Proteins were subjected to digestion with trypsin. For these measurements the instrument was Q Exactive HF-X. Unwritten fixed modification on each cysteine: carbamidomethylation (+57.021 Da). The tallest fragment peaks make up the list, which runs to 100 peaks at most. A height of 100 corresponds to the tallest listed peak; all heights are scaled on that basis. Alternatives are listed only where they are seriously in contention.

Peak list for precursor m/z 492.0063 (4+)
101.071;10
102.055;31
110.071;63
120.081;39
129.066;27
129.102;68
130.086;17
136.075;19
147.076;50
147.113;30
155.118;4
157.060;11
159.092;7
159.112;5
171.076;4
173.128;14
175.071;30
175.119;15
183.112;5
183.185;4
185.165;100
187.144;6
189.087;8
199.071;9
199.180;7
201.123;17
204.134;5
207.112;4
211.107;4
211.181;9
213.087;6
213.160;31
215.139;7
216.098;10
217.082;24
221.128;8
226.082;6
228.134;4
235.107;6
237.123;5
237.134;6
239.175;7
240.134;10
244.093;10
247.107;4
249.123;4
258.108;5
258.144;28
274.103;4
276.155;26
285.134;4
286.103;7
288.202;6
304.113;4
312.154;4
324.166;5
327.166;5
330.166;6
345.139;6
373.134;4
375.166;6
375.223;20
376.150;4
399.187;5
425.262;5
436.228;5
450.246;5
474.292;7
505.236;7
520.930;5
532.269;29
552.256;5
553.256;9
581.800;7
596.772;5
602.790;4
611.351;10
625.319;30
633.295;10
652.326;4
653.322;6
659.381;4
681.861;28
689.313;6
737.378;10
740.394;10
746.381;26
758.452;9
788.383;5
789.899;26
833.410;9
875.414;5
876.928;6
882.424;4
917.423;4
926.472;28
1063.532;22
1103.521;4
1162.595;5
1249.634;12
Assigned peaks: y1 (147.113), y2 (276.155), y3 (375.223), y4 (474.292), y5 (611.351), y6 (740.394), y7 (926.472), y8 (1063.532), y8++ (532.269), y9 (1162.595), y9++ (581.800), y10 (1249.634), y10++ (625.319), y11++ (681.861), y12++ (746.381), y13++ (789.899), y14++ (833.410), y15++ (876.928), b2 (213.160), y1-H2O (129.102), y1-NH3 (130.086), y2-H2O (258.144), y12-H2O++ (737.378), a2 (185.165), internal SS-CO (147.076), internal SS-H2O (157.060), internal LS-CO (173.128), internal SS (175.071), internal LS-H2O (183.112), internal SE-CO (189.087), internal SE-H2O (199.071), internal LS (201.123), internal SE (217.082), internal VH (237.134), internal SSE-H2O (286.103), internal SSE (304.113), internal SEI-H2O (312.154), internal SVH (324.166), internal SEI (330.166), internal VHWE (552.256), E immonium (102.055), H immonium (110.071), W immonium (159.092)
Call: VLSSSEISVHWEHVVEK (0.99)
Calculated monoisotopic mass: 1964.0003 Da; Mass error: -2.2 ppm; Matched intensity: 69%; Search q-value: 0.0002; Measured neutral mass: 1963.996 Da